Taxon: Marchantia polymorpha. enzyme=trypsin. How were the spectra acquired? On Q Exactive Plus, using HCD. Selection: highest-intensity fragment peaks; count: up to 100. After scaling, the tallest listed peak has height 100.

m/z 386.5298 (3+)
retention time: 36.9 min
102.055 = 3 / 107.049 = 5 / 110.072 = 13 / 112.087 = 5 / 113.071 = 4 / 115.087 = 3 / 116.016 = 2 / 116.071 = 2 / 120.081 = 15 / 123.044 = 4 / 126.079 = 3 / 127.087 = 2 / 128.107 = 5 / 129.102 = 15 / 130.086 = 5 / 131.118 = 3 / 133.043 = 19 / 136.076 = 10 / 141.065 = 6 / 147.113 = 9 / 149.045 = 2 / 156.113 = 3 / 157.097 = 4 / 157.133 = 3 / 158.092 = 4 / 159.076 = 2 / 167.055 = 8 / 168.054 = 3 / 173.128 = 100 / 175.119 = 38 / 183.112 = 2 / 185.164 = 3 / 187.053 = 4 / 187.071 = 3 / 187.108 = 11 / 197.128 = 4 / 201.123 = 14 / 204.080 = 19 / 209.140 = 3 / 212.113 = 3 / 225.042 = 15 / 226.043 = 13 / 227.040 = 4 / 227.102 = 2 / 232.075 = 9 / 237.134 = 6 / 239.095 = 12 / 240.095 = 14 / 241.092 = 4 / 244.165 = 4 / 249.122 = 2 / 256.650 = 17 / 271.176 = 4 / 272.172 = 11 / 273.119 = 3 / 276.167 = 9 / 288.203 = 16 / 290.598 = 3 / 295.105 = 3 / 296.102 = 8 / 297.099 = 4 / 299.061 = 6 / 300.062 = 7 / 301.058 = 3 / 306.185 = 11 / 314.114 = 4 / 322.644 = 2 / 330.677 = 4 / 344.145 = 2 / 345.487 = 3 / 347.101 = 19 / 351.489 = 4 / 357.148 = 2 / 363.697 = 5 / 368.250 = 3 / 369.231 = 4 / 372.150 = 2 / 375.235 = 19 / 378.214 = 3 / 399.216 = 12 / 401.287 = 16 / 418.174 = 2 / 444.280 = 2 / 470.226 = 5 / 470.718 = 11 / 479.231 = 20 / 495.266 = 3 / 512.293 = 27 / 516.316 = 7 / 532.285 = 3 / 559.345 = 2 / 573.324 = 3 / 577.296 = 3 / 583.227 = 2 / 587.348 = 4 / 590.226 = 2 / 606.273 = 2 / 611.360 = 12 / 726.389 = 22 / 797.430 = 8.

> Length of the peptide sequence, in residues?
10 residues in total.

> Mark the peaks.
immonium H = 110.072, immonium R-NH3 = 112.087, immonium C(cam) = 133.043, y1-NH3+ = 158.092, AD-CO internal = 159.076, a2+ = 173.128, y1+ = 175.119, b2-H2O+ = 183.112, AD internal = 187.071, b2+ = 201.123, C(+57.02)A-CO internal = 204.080, VH-CO internal = 209.140, C(+57.02)A internal = 232.075, VH internal = 237.134, y4++ = 256.650, y2+ = 276.167, y5++ = 306.185, C(+57.02)AD internal = 347.101, y6++ = 363.697, y3+ = 375.235, y7++ = 399.216, y8-H2O++ = 470.226, y8-NH3++ = 470.718, y8++ = 479.231, y4-NH3+ = 495.266, y4+ = 512.293, y5+ = 611.360, y6+ = 726.389, y7+ = 797.430

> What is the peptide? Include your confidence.
SLC(+57.02)ADVHVTR (confident, 99%)

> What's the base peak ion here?
That's a2+ at m/z 173.128, in other words the first 2 residues (SL), charge 1+, minus CO.

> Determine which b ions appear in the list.
b2.